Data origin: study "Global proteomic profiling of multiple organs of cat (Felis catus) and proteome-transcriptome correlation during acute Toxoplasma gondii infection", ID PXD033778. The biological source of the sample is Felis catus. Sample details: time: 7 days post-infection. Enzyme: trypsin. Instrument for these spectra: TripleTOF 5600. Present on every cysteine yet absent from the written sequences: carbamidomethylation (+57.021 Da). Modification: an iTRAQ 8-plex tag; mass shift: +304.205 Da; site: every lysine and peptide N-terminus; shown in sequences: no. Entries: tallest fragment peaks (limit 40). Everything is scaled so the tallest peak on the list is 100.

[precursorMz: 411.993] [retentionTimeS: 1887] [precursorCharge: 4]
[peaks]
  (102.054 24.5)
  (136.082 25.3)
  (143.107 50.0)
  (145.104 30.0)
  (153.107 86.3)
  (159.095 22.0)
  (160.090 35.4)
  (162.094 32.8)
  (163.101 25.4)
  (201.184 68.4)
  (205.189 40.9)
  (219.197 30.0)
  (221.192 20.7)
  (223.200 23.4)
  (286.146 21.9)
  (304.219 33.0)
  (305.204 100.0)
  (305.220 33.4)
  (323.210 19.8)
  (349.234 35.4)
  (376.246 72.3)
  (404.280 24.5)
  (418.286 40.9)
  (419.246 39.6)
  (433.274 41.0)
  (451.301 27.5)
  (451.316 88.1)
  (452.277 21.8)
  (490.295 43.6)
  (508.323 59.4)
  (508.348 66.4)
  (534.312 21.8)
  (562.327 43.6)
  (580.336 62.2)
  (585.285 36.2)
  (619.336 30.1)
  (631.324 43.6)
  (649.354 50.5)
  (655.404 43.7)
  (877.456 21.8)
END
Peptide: AGESVELFGK, 0.90
Molecular formula: C60[13C]14H121N17[15N]2O22
Explained intensity: 32%
Taxon: Felis catus
Stretches of unproven order: E3-S4, V5-E6
Annotated peaks: {"102.054": "immonium E", "376.246": "b1", "433.274": "b2", "451.316": "y1", "490.295": "y6-NH3^2", "508.348": "y2", "534.312": "a3", "631.324": "b4-H2O", "649.354": "b4", "655.404": "y3", "877.456": "b6"}